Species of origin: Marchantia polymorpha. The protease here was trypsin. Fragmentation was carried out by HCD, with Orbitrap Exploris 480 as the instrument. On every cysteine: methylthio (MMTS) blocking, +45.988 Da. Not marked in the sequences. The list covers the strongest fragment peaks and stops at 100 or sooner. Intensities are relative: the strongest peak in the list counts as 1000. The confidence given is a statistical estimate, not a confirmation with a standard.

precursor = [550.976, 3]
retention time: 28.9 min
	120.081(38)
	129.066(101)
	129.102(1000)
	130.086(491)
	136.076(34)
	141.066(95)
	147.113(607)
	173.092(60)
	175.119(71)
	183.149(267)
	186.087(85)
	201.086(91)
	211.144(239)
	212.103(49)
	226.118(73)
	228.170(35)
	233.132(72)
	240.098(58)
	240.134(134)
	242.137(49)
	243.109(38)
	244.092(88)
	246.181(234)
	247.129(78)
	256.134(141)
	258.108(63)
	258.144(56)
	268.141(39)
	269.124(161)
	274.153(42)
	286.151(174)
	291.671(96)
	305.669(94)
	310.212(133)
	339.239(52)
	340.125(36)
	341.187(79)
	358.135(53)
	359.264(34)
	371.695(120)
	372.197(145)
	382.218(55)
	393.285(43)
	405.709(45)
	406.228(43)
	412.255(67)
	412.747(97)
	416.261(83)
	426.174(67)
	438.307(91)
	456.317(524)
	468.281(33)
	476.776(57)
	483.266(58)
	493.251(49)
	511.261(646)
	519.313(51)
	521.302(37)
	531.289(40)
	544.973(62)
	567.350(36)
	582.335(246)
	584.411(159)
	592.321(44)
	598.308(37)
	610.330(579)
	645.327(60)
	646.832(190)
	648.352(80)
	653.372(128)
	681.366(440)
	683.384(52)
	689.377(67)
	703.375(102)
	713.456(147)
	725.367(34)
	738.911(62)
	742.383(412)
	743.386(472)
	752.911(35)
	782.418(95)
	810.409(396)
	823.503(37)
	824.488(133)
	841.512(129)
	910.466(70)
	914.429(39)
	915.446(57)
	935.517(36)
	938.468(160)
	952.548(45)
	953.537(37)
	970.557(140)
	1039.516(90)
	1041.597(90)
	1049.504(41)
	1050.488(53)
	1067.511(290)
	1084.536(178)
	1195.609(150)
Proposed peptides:
#1 ERPQVAEQEKPIVK	near certain
Modified residues: none
Formula: C72H123N21O23
Calculated mass: 1649.9101 Da
Precursor neutral mass: 1649.906 Da
Order not shown by the fragments: E1-R2, P3-Q4
Peak labels:
y1	147.113
y2	246.181
y3	359.264
y4	456.317
y5	584.411
y6	713.456
y7	841.512
y8	970.557
y9	1041.597
y9++	521.302
y12++	683.384
b2	286.151
b4	511.261
b4++	256.134
b5	610.330
b5++	305.669
b6	681.366
b6++	341.187
b7	810.409
b7++	405.709
b8	938.468
b9	1067.511
b10	1195.609
b10++	598.308
b11++	646.832
b12++	703.375
b13++	752.911
y1-H2O	129.102
y1-NH3	130.086
y2-H2O	228.170
y4-H2O	438.307
y7-H2O	823.503
y7-NH3	824.488
y7-H2O++	412.255
y7-NH3++	412.747
y8-H2O	952.548
y8-NH3	953.537
y8-H2O++	476.776
b2-H2O	268.141
b2-NH3	269.124
b4-H2O	493.251
b4-H2O++	247.129
b5-H2O	592.321
b9-H2O	1049.504
b9-NH3	1050.488
a4	483.266
a5	582.335
a6	653.372
a7	782.418
a9	1039.516
prec-H2O+++	544.973
int. AE-CO	173.092
int. PI-CO	183.149
int. AE	201.086
int. PI	211.144
int. PQ	226.118
int. EQ-H2O	240.098
int. EK-H2O	240.134
int. EQ	258.108
int. EK	258.144
int. PIV	310.212
int. KPI	339.239
int. RPQ	382.218
int. EKPI	468.281